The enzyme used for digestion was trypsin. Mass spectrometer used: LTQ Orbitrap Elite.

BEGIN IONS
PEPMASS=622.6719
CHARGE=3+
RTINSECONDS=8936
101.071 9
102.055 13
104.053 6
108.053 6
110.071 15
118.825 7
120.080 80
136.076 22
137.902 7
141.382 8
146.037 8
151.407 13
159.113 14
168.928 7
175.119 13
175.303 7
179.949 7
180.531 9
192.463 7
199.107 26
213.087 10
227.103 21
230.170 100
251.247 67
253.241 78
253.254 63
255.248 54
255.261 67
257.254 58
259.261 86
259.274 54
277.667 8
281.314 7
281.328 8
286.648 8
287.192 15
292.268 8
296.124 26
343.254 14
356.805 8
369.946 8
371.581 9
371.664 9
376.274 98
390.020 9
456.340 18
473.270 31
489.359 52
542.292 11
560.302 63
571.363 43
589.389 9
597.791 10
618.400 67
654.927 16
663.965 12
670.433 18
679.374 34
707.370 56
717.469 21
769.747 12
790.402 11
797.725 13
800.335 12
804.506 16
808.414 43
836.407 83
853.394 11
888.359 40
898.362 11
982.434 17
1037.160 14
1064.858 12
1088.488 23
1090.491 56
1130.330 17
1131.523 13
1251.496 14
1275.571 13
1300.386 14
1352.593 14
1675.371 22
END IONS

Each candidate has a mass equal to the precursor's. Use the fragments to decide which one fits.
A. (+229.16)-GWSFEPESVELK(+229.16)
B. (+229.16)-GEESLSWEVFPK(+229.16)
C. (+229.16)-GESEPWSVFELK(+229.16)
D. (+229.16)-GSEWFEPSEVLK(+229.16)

(+229.16)-GWSFEPESVELK(+229.16), candidate A.

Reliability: 0.99
Peak labels:
m/z 230.170: whole tag
m/z 376.274: y1
m/z 836.407: b5
m/z 120.080: immonium F
m/z 618.400: y3
m/z 560.302: b3
m/z 707.370: b4
m/z 489.359: y2
m/z 808.414: a5
m/z 679.374: a4
m/z 473.270: b2
m/z 717.469: y4
m/z 804.506: y5
m/z 287.192: b1
m/z 1131.523: b8-H2O
m/z 102.055: immonium E
m/z 542.292: b3-H2O